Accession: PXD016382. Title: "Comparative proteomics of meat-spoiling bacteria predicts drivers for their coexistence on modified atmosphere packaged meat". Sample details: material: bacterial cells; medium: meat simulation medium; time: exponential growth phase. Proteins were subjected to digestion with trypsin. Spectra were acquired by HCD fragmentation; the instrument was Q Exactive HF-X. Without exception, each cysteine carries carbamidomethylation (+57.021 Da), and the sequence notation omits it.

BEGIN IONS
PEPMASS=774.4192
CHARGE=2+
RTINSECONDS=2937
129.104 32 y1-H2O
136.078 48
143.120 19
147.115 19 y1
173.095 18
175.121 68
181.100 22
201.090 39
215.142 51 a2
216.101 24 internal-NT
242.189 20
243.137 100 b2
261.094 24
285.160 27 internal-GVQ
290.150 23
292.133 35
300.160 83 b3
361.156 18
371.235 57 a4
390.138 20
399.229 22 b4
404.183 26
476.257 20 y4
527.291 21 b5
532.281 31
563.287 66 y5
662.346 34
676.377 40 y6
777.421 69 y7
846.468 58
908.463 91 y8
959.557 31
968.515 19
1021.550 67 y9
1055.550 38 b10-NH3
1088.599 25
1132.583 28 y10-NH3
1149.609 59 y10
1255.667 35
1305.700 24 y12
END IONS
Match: LEGVQLMTISNNTK (almost certain, 99%)
Modified residues: none
Elemental formula: C65H114N18O23S
Monoisotopic mass: 1546.8025 Da
Precursor error: +13.8 ppm
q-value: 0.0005
Order not shown by the fragments: L1-E2, N11-T13
Another precursor seems to contribute: AEMEEIALADETVK (2+, m/z 774.89): b2 201.090, y6 662.346, y8 846.468, y9 959.557, y10 1088.599